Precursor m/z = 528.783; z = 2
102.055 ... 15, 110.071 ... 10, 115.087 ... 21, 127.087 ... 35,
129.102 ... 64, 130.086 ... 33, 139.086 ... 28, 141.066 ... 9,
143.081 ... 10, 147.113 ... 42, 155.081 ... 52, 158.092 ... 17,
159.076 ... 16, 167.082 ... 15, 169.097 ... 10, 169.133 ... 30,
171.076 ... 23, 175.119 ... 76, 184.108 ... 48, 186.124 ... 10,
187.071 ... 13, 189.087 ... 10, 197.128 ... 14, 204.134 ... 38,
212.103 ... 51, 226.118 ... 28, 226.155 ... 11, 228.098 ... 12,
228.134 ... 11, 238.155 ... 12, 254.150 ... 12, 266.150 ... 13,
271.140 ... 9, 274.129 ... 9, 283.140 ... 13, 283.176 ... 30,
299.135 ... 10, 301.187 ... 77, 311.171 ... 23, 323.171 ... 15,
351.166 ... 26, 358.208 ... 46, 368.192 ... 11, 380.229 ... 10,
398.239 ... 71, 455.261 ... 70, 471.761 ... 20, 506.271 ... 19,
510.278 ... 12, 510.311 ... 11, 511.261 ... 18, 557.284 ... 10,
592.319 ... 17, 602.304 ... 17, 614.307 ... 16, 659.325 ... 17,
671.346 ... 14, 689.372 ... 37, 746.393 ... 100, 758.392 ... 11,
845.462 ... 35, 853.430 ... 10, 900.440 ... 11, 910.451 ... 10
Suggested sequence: [+57.0215]-GPVGPHGPPGK (90%)
Modified residues: carbamidomethylation on the N-terminus
Chemical formula: C47H73N15O13
Calculated mass: 1055.5512 Da
Intensity explained: 63%
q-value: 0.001
Species: Mus musculus
Observed mass: 1055.551 Da
Residues whose order the peaks leave open: none
Matched peaks: immonium H = 110.071, internal-GP-CO = 127.087, y1-H2O = 129.102, y1-NH3 = 130.086, y1 = 147.113, internal-GP = 155.081, internal-PV-CO = 169.133, a2 = 184.108, y2-H2O = 186.124, internal-PV = 197.128, y2 = 204.134, b2 = 212.103, y5^2 = 228.134, internal-PVG = 254.150, a3 = 283.176, y3 = 301.187, b3 = 311.171, b4 = 368.192, y4-H2O = 380.229, y4 = 398.239, y5 = 455.261, y10^2 = 471.761, y6 = 592.319, b6 = 602.304, b7 = 659.325, y7 = 689.372, y8 = 746.393, y9 = 845.462, b9 = 853.430, b10 = 910.451

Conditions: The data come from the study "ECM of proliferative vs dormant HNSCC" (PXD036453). Species listed for the study: Homo sapiens and Mus musculus. For digestion, trypsin was used. Instrument used: LTQ Orbitrap Velos.